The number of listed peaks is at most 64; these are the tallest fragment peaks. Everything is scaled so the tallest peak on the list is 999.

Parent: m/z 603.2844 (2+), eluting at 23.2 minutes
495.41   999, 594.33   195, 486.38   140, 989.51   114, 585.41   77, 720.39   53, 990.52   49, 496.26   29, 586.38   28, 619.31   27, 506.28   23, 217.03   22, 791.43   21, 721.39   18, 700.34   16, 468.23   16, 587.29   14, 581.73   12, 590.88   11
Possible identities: {"SEPTATLDESR": "99%"}
Molecular formula: C48H80N14O22; Theoretical neutral mass: 1204.5572 Da; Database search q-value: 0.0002; Observed mass: 1204.554 Da; Order not fixed by the main ion series: S1-E2, P3-T4, D8-R11
Peaks accounted for:
495.41   999 y9^2, 594.33   195 precursor-H2O^2, 486.38   140 b5 or y9-H2O^2, 989.51   114 y9, 585.41   77 ?, 720.39   53 y6, 990.52   49 y9 iso1, 496.26   29 ?, 586.38   28 ?, 619.31   27 y5, 506.28   23 y4, 217.03   22 b2, 791.43   21 y7, 721.39   18 y6 iso1, 700.34   16 b7, 468.23   16 b5-H2O, 587.29   14 b6, 581.73   12 ?, 590.88   11 ?

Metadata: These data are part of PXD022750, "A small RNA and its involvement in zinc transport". Sampled organism(s): Haloferax volcanii. Recorded for this sample: strain: H66; genotype: wild type; material: cells; extract: cytosolic fraction; medium: Hv-Ca medium with uracil; time: exponential phase (OD650 0.6-0.74). Peptides were produced with trypsin as the protease. Precursors were fragmented using CID; instrument: LTQ Orbitrap Velos. Fragment masses are of low resolution, good to about 0.5 m/z.